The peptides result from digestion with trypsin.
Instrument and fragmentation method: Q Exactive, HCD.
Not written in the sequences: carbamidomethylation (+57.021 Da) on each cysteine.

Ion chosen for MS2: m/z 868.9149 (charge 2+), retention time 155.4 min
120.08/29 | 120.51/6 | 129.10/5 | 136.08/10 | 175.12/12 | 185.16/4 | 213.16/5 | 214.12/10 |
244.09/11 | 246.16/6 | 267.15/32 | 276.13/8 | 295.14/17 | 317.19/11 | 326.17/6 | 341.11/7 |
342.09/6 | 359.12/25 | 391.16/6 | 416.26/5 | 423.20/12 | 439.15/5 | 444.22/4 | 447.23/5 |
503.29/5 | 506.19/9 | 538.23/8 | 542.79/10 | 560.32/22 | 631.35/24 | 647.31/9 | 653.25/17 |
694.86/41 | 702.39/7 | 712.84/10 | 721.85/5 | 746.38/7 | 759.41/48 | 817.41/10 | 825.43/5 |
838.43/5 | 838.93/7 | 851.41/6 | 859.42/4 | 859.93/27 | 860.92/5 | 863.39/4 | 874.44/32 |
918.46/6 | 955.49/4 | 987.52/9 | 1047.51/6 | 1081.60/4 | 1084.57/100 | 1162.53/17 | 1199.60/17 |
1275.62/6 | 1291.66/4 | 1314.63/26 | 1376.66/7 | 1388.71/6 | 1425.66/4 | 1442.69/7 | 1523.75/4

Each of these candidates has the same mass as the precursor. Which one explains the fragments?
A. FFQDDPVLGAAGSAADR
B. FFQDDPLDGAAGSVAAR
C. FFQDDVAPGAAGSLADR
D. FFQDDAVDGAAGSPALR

Candidate B.

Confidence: confident, 99%
Peak labels: imm(F) 120.08, y1+ 175.12, internal QD 244.09, y2+ 246.16, a2+ 267.15, internal FQ 276.13, b2+ 295.14, y3+ 317.19, internal DPL 326.17, internal QDD 359.12, internal FQD 391.16, y4+ 416.26, b3+ 423.20, y5+ 503.29, internal FQDD 506.19, b4+ 538.23, y12++ 542.79, y6+ 560.32, y7+ 631.35, b5+ 653.25, y8+ 702.39, y15-H2O++ 712.84, y15++ 721.85, y9+ 759.41, b7+ 863.39, y10+ 874.44, y11+ 987.52, y12+ 1084.57, y13+ 1199.60, y14+ 1314.63, y15-NH3+ 1425.66, y15+ 1442.69
Further peaks fit a co-eluting peptide: VNFTIDETAVAEGGSAR, charge 2, m/z 868.93; its peaks: b2+ 214.12, y5+ 447.23, y7+ 647.31, y8+ 746.38, y10+ 918.46, y11+ 1047.51, y12+ 1162.53, y13+ 1275.62, y14+ 1376.66